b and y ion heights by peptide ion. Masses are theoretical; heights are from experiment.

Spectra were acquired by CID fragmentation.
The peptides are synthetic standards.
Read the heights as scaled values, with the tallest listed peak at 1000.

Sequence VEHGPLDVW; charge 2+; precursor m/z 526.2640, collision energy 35
205.097(408) [y1]
212.103(1) [b4²⁺]
229.118(7) [b2]
304.166(118) [y2]
317.171(1) [b6²⁺]
366.177(27) [b3]
374.685(36) [b7²⁺]
412.208(9) [y7²⁺]
419.193(30) [y3]
423.199(14) [b4]
424.219(151) [b8²⁺]
476.730(8) [y8²⁺]
520.251(4) [b5]
532.277(2) [y4]
629.329(14) [y5]
633.336(114) [b6]
686.351(10) [y6]
748.362(208) [b7]
823.410(15) [y7]
847.431(1000) [b8]
952.452(3) [y8]

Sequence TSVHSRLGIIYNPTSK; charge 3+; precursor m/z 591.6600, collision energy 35
189.087(14) [b2]
213.111(3) [b4²⁺]
234.145(25) [y2]
288.155(7) [b3]
334.677(21) [b6²⁺]
335.193(28) [y3]
355.179(12) [y6²⁺]
391.219(54) [b7²⁺]
411.721(31) [y7²⁺]
419.730(126) [b8²⁺]
425.214(63) [b4]
432.245(76) [y4]
468.263(17) [y8²⁺]
476.272(324) [b9²⁺]
512.246(21) [b5]
532.814(236) [b10²⁺]
546.288(101) [y5]
553.316(69) [y10²⁺]
614.346(52) [b11²⁺]
631.367(90) [y11²⁺]
668.347(43) [b6]
671.367(125) [b12²⁺]
674.883(531) [y12²⁺]
709.352(263) [y6]
743.412(1000) [y13²⁺]
770.418(234) [b14²⁺]
781.432(50) [b7]
792.946(322) [y14²⁺]
813.934(141) [b15²⁺]
822.436(172) [y7]
836.462(35) [y15²⁺]
838.453(57) [b8]
935.520(26) [y8]
951.537(64) [b9]
992.541(27) [y9]
1064.621(21) [b10]
1105.625(8) [y10]
1227.684(5) [b11]
1261.726(1) [y11]
1341.727(11) [b12]
1348.758(1) [y12]

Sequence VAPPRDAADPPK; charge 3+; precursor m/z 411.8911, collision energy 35
147.113(4) [y1]
171.113(187) [b2]
244.166(2) [y2]
268.166(5) [b3]
299.663(3) [y6²⁺]
318.677(1) [b6²⁺]
341.218(478) [y3]
357.177(3) [y7²⁺]
365.218(1) [b4]
389.714(70) [b8²⁺]
435.227(2) [y8²⁺]
447.227(263) [b9²⁺]
456.245(3) [y4]
483.754(18) [y9²⁺]
527.282(3) [y5]
532.280(1000) [y10²⁺]
544.280(4) [b11²⁺]
567.799(66) [y11²⁺]
598.320(2) [y6]
636.346(1) [b6]
707.383(1) [b7]
713.346(1) [y7]
778.421(1) [b8]
893.448(1) [b9]
990.500(1) [b10]

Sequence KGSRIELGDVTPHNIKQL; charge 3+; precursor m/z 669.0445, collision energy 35
215.132(8) [b4²⁺]
251.173(2) [y4²⁺]
260.160(75) [y2]
273.156(3) [b3]
308.195(2) [y5²⁺]
336.195(10) [b6²⁺]
376.724(60) [y6²⁺]
388.255(77) [y3]
392.737(30) [b7²⁺]
421.248(9) [b8²⁺]
425.251(271) [y7²⁺]
429.257(23) [b4]
475.775(51) [y8²⁺]
478.762(198) [b9²⁺]
501.340(53) [y4]
525.309(153) [y9²⁺]
528.296(187) [b10²⁺]
542.341(25) [b5]
578.820(413) [b11²⁺]
582.822(152) [y10²⁺]
615.382(146) [y5]
627.346(100) [b12²⁺]
671.383(4) [b6]
695.875(55) [b13²⁺]
752.441(128) [y6]
752.897(128) [b14²⁺]
784.468(32) [b7]
809.439(550) [b15²⁺]
841.489(22) [b8]
849.494(389) [y7]
873.487(1000) [b16²⁺]
910.505(41) [y16²⁺]
939.016(373) [y17²⁺]
950.542(61) [y8]
956.516(255) [b9]
1049.610(39) [y9]
1055.584(61) [b10]
1156.632(104) [b11]
1164.637(1) [y10]
1221.659(7) [y11]
1253.685(2) [b12]
1334.743(6) [y12]
1390.744(2) [b13]
1463.785(1) [y13]